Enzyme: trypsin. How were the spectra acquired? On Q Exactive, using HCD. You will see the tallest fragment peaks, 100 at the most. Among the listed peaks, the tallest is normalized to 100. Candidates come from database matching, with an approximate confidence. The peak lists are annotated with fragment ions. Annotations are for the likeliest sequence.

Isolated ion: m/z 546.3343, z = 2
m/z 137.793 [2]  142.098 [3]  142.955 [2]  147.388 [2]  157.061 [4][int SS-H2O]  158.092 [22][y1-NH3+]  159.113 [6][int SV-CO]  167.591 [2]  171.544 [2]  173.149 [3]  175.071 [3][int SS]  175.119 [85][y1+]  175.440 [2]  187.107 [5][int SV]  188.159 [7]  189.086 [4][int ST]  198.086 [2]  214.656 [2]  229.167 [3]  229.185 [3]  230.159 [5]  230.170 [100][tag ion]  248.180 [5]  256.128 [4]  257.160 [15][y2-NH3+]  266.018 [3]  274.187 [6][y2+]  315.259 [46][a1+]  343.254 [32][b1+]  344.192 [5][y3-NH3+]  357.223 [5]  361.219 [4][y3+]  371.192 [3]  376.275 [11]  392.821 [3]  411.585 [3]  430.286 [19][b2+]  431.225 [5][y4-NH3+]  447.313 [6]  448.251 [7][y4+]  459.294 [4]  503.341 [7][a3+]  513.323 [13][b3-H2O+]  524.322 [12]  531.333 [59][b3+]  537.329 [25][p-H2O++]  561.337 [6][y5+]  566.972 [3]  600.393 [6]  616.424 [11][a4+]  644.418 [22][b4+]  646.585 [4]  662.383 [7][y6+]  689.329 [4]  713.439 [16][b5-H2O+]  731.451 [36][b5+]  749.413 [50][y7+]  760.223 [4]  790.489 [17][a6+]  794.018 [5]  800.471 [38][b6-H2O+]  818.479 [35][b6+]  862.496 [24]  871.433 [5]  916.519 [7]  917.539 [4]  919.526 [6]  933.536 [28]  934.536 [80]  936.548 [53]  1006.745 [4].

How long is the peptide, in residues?
The peptide is 8 residues long.

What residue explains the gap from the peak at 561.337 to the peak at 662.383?
gap=101.046; residue=threonine (T); residue mass=101.048

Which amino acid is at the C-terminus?
Residue: arginine (R).

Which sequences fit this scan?
* [TMT6plex]-ISTISSVR 99%

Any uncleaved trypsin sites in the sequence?
None were missed.

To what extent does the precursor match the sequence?
Against the calculated m/z of 546.3347, the error is -0.8 ppm.

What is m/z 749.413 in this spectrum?
m/z 749.413 is identified as y7+, representing the last 7 residues (STISSVR), charge 1+.

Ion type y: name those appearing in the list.
y1, y2, y3, y4, y5, y6 and y7.